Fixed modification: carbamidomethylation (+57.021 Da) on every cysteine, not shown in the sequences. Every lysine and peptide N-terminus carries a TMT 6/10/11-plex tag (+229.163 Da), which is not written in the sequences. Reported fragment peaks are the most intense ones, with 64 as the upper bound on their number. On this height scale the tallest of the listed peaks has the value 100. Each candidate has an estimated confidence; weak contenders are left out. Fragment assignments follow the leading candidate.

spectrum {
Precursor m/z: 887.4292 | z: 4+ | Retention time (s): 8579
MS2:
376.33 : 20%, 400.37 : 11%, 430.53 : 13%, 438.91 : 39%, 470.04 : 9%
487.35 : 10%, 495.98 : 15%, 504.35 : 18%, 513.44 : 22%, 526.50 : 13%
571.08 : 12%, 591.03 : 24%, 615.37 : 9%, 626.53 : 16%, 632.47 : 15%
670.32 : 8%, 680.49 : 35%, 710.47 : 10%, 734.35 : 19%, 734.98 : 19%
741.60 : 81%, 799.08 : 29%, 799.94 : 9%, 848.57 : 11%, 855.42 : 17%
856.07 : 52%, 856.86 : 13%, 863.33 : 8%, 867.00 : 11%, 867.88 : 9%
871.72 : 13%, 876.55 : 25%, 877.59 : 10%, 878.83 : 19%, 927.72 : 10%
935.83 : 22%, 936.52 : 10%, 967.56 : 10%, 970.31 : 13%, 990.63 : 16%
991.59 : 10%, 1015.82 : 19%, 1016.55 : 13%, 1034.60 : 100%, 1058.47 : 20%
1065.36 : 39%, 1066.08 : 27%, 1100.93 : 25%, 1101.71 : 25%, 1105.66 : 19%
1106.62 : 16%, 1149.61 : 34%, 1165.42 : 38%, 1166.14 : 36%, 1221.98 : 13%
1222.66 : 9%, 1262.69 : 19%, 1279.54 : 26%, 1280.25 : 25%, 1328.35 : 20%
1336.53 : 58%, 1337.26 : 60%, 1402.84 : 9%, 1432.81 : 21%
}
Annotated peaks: 376.33 y1 +K, 504.35 y2 +Q, 632.47 y3 +Q, 876.55 y5 +PM(ox), 438.91 y5²⁺, 990.63 y6 +N, 495.98 y6²⁺, 1105.66 y7 +D, 470.04 b7²⁺, 526.50 b8²⁺ +L, 591.03 b9²⁺ +E, 734.35 b12²⁺ +GTE, 799.08 b13²⁺ +E, 855.42 b14²⁺ +L, 935.83 b15²⁺ +C, 1015.82 b16²⁺ +C, 1065.36 b17²⁺ +V, 1100.93 b18²⁺ +A, 1165.42 b19²⁺ +E, 1221.98 b20²⁺ +L, 1279.54 b21²⁺ +D, 1336.53 b22²⁺ +N, 487.35 y2-NH3, 615.37 y3-NH3, 1034.60 b8-NH3, 877.59 y5+i, 991.59 y6+i, 1106.62 y7+i
Plausible peptides: {"ASHLGNELEGTEELCCVAELDNPM(ox)QQK": "99%"}
Mods: oxidation on M24
Precursor error: +1.0 ppm
Share of listed intensity explained: 48%
Protein's organism: Homo sapiens
Precursor neutral mass: 3545.688 Da
Stretches of unproven order: A1-E7, G10-E12, P23-M24

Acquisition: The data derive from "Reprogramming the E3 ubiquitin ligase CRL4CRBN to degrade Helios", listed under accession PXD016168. The sample derives from Homo sapiens. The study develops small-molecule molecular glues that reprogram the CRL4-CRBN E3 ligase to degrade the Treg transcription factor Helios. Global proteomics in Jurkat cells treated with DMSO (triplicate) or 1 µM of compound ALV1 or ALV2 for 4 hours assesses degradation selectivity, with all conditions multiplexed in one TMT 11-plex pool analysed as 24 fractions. Digest: trypsin. Fragment spectra were generated by CID and measured on Orbitrap Fusion Lumos. Fragment m/z values are accurate only to about 0.5.